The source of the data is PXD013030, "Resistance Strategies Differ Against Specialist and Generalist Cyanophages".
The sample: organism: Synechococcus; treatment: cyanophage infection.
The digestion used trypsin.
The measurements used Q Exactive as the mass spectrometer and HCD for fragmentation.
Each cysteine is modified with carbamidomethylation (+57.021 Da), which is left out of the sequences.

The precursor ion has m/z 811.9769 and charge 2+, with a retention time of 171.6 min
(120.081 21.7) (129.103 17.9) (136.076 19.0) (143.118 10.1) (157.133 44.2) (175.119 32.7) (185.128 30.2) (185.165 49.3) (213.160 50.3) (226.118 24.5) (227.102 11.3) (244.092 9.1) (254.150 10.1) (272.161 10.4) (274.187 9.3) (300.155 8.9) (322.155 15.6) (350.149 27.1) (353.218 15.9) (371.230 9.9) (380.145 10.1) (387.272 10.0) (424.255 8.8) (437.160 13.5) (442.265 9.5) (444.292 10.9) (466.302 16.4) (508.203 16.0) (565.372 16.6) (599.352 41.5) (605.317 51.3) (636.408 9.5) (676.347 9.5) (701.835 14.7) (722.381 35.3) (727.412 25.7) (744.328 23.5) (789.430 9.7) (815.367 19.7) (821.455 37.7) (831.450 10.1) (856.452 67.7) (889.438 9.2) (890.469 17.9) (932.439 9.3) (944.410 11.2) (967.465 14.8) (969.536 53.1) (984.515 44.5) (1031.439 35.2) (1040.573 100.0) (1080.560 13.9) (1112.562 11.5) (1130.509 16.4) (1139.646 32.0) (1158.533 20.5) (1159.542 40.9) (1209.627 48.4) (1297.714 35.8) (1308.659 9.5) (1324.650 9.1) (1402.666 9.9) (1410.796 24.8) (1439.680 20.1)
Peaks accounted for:
  175.119 y1
  185.165 a2
  213.160 b2
  254.150 internal-LGT-18
  272.161 internal-LGT
  274.187 y2
  371.230 internal-LGTV
  387.272 y3
  466.302 b5-18
  565.372 b6-18
  599.352 y5
  636.408 b7-18
  727.412 y6
  856.452 y7
  969.536 y8
  1040.573 y9
  1139.646 y10
  1297.714 y12
  1410.796 y13
Peptide call: VILGTVAIEQPDLVR
Confidence: 99%
Calculated mass: 1621.9403 Da | Precursor error: -0.7 ppm | Explained intensity: 41% | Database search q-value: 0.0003 | Observed mass: 1621.939 Da
Probably co-isolated: AIDDPQYVYDAVVR [z=2] - b2 185.128, b3 300.155, y4 444.292, y6 722.381, y7 821.455, y8 984.515, y10 1209.627, y11 1324.650, y12 1439.680